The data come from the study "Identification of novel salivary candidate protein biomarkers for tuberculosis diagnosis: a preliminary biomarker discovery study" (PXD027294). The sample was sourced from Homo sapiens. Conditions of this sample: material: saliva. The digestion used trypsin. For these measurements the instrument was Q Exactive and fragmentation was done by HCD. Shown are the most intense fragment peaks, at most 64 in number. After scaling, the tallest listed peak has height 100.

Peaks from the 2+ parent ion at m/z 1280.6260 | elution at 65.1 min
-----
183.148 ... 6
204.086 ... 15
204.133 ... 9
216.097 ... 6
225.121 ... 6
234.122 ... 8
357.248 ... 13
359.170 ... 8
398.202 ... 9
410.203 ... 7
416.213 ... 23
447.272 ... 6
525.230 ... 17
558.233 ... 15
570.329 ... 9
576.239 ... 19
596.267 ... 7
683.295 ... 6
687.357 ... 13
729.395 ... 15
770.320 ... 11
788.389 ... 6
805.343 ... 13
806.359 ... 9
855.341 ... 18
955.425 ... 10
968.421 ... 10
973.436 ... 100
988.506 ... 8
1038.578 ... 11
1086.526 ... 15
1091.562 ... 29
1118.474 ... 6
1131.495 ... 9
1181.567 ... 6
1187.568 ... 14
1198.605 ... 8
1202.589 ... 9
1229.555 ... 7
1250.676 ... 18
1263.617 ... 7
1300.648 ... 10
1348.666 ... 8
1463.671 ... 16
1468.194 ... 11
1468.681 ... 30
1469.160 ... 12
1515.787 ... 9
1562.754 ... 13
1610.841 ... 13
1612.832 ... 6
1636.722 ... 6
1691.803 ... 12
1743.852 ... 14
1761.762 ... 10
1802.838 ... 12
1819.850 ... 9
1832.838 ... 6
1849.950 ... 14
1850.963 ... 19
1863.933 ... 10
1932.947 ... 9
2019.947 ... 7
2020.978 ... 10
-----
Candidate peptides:
1. WSGPLSLQEVDEQPQHPLHVTY | 0.90
Modified residues: none
Chemical formula: C116H170N30O36
Monoisotopic mass: 2559.2394 Da
Share of listed intensity explained: 20%
Bond coverage: 10 of 21
From protein: Phosphatidylethanolamine-binding protein 1 (PEBP1, P30086)
Location: 8-29
Observed mass: 2559.237 Da
Termini: one end was not made by the enzyme
Order not fixed by the main ion series: S2-L5, E12-Q13, P14-H16, P17-Y22
Peak labels:
-----
183.148 ... 6 <unassigned>
204.086 ... 15 <unassigned>
204.133 ... 9 <unassigned>
216.097 ... 6 <unassigned>
225.121 ... 6 <unassigned>
234.122 ... 8 <unassigned>
357.248 ... 13 <unassigned>
359.170 ... 8 <unassigned>
398.202 ... 9 <unassigned>
410.203 ... 7 <unassigned>
416.213 ... 23 <unassigned>
447.272 ... 6 <unassigned>
525.230 ... 17 <unassigned>
558.233 ... 15 <unassigned>
570.329 ... 9 <unassigned>
576.239 ... 19 <unassigned>
596.267 ... 7 <unassigned>
683.295 ... 6 <unassigned>
687.357 ... 13 <unassigned>
729.395 ... 15 <y6+>
770.320 ... 11 <unassigned>
788.389 ... 6 <unassigned>
805.343 ... 13 <unassigned>
806.359 ... 9 <unassigned>
855.341 ... 18 <unassigned>
955.425 ... 10 <unassigned>
968.421 ... 10 <unassigned>
973.436 ... 100 <unassigned>
988.506 ... 8 <unassigned>
1038.578 ... 11 <unassigned>
1086.526 ... 15 <unassigned>
1091.562 ... 29 <y9+>
1118.474 ... 6 <unassigned>
1131.495 ... 9 <unassigned>
1181.567 ... 6 <b21-NH3++>
1187.568 ... 14 <y21++>
1198.605 ... 8 <unassigned>
1202.589 ... 9 <y10-NH3+>
1229.555 ... 7 <unassigned>
1250.676 ... 18 <unassigned>
1263.617 ... 7 <unassigned>
1300.648 ... 10 <unassigned>
1348.666 ... 8 <y11+>
1463.671 ... 16 <y12+>
1468.194 ... 11 <unassigned>
1468.681 ... 30 <unassigned>
1469.160 ... 12 <unassigned>
1515.787 ... 9 <unassigned>
1562.754 ... 13 <y13+>
1610.841 ... 13 <unassigned>
1612.832 ... 6 <unassigned>
1636.722 ... 6 <unassigned>
1691.803 ... 12 <y14+>
1743.852 ... 14 <unassigned>
1761.762 ... 10 <unassigned>
1802.838 ... 12 <y15-NH3+>
1819.850 ... 9 <y15+>
1832.838 ... 6 <unassigned>
1849.950 ... 14 <unassigned>
1850.963 ... 19 <unassigned>
1863.933 ... 10 <unassigned>
1932.947 ... 9 <y16+>
2019.947 ... 7 <y17+>
2020.978 ... 10 <unassigned>
-----